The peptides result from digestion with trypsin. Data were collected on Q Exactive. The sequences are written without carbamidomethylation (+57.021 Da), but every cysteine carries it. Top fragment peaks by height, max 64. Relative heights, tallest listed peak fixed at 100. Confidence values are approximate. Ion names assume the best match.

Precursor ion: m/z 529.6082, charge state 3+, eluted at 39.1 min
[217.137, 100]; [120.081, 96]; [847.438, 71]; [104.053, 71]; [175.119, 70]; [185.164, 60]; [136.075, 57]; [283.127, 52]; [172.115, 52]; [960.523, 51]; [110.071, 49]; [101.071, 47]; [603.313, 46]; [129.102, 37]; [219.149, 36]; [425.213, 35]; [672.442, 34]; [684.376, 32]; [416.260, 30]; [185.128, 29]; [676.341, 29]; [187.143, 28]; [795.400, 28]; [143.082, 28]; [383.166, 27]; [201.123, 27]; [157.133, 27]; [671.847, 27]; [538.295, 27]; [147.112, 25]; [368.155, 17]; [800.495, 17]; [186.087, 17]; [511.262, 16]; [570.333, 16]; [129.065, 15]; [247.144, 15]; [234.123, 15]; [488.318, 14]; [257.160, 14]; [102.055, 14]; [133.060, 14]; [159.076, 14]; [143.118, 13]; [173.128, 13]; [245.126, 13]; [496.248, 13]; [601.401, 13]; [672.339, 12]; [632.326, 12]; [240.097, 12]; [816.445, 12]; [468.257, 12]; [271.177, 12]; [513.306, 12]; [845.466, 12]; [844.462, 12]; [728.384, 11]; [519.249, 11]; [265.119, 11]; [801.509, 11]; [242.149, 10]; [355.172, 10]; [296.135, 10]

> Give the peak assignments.
y1 +R at 175.119, y4 +AAV at 416.260, y5++ +P at 257.160, y6 +G at 570.333, y7 +N at 684.376, y8 +Y at 847.438, y9 +L at 960.523, y13++ at 671.847, y14++ +L at 728.384, a2 at 217.137, internal-AAV at 242.149, internal-TGH at 296.135, internal-STGH at 383.166, imm. M at 104.053, imm. H at 110.071, imm. Y at 136.075

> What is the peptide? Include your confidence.
MLSTGHLYNGPAAVR (prob. 0.99)

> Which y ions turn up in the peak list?
y1, y4, y5, y6, y7, y8, y9, y13 and y14.

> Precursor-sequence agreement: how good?
m/z (calc) = 529.6084; error = -0.5 ppm.